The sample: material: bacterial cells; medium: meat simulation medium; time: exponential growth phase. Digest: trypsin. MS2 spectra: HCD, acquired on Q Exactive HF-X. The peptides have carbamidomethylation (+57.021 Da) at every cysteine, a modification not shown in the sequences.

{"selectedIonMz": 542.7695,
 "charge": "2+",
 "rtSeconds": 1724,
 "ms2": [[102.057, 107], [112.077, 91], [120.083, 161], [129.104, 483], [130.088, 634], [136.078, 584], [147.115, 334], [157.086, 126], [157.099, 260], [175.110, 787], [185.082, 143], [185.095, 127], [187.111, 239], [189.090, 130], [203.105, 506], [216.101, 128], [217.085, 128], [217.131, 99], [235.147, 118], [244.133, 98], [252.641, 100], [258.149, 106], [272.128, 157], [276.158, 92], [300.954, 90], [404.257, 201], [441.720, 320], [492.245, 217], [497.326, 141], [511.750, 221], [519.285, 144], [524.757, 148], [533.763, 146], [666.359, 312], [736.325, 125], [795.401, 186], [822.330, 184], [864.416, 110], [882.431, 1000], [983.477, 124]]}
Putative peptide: TTSEFDKEK (confidence 99%)
Chemical formula: C46H73N11O19
Monoisotopic mass: 1083.5084 Da
Bonds covered: 8 of 8
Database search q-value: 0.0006
Source protein: Chaperonin GroEL (groL, A0A5F0MH59)
Protein positions: 354-362
Observed mass: 1083.524 Da
Order not fixed by the main ion series: none
Fragment annotation: y7 882.431, a2 175.110, y1-17 130.088, b2 203.105, y1-18 129.104, y1 147.115, y7^2 441.720, y5 666.359, y8^2 492.245, y3 404.257, y6 795.401, imm(F) 120.083, b3-18 272.128, parent-18^2 533.763, y4 519.285, int TS 189.090, int SE 217.085, b2-18 185.095, y8 983.477, y7-18 864.416, imm(E) 102.057, y2-18 258.149, int DK 244.133, y2 276.158